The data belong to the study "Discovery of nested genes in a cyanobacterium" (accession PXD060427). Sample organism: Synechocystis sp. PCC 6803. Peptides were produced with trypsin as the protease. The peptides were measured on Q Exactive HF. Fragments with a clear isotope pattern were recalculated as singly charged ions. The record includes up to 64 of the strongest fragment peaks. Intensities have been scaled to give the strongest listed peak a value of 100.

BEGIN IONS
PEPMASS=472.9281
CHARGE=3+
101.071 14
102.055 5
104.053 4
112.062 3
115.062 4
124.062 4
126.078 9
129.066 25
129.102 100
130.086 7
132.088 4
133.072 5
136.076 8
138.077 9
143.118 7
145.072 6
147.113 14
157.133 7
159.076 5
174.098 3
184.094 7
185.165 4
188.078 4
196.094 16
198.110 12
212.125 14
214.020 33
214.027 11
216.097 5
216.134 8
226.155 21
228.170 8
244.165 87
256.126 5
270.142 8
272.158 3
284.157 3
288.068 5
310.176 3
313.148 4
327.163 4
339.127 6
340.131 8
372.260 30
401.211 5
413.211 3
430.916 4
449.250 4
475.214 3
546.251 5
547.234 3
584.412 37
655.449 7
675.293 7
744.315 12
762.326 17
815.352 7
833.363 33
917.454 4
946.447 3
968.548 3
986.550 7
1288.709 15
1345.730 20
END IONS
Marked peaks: 147.113 -> y1, 244.165 -> y2, 372.260 -> y3, 584.412 -> y5, 655.449 -> y6, 986.550 -> y9, 1288.709 -> y12, 1345.730 -> y13, 449.250 -> y13(3+), 129.066 -> b2, 216.097 -> b3, 546.251 -> b6, 675.293 -> b7, 762.326 -> b8, 833.363 -> b9, 946.447 -> b10, 129.102 -> y1-18, 130.086 -> y1-17, 226.155 -> y2-18, 968.548 -> y9-18, 413.211 -> b5-18, 744.315 -> b8-18, 815.352 -> b9-18, 101.071 -> a2, 159.076 -> internal-SA, 216.134 -> internal-SK, 228.170 -> internal-VK, 272.158 -> internal-SAL, 102.055 -> imm(E)
Candidate: AGSSKDESALVKPK
How sure: almost certain, 99%
PTMs: none
Molecular formula: C60H105N17O22
Calculated monoisotopic mass: 1415.7620 Da
Matched intensity: 68%
Bonds covered: 12 of 13
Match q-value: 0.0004
Source protein: Slr0476 protein (slr0476, Q55171)
Taxon: Synechocystis sp.
Precursor neutral mass: 1415.762 Da